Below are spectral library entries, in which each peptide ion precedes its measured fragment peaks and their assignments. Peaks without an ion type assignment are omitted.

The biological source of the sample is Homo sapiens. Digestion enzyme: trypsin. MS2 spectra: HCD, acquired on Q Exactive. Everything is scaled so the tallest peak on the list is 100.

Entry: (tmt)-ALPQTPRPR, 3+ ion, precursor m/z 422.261
158.092	5	y1-NH3
175.119	19	y1
226.119	7	internal-PQ
230.170	25	cleaved tag
254.161	6	y2-H2O
254.653	7	y4-NH3++
255.145	10	y2-NH3
263.166	6	y4++
272.172	13	y2
273.212	12	a1
301.207	34	b1
327.166	2	internal-PQT
386.297	13	a2
411.246	2	y3-NH3
414.291	100	b2
416.258	2	parent-H2O+++
417.241	2	y7-H2O++
417.732	3	y7-NH3++
426.246	32	y7++
482.788	5	y8++
508.299	35	y4-NH3
525.324	8	y4
609.346	9	y5-NH3
626.372	3	y5
639.402	10	b4
737.404	6	y6-NH3
754.430	2	y6
834.459	9	y7-NH3
851.485	11	y7
Confidence in the match: 99%

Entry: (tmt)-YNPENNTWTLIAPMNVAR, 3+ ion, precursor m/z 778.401
136.076	11	immonium Y
159.092	69	immonium W
175.119	29	y1
187.144	10	internal-TL-CO
201.106	6	internal-PM-CO
212.102	4	internal-NP
215.139	10	internal-TL
216.098	7	internal-NT
227.102	5	internal-PE
229.100	7	internal-PM
229.130	5	y2-NH3
230.170	50	cleaved tag
246.156	5	y2
270.123	9	internal-TW-H2O
288.135	6	internal-TW
343.143	30	internal-PMN
344.184	10	y6++
365.239	6	a1
393.233	21	b1
414.180	7	internal-APMN
442.211	14	internal-PMNV
442.241	7	y4-NH3
459.265	11	y4
479.281	11	a2
507.276	86	b2
513.248	8	internal-PMNVA
590.309	8	y5
604.330	4	b3
670.336	10	y6-NH3
687.361	100	y6
705.380	8	a4
733.372	49	b4
741.371	8	y7-NH3
758.397	89	y7
800.920	5	y14++
819.417	6	a5
847.415	32	b5
871.482	78	y8
933.464	7	a6
944.428	5	b6-NH3
961.457	40	b6
984.566	29	y9
1034.511	11	a7
1044.494	14	b7-H2O
1062.504	31	b7
1085.613	43	y10
1271.692	10	y11
1331.623	17	b9-H2O
Confidence in the match: 99%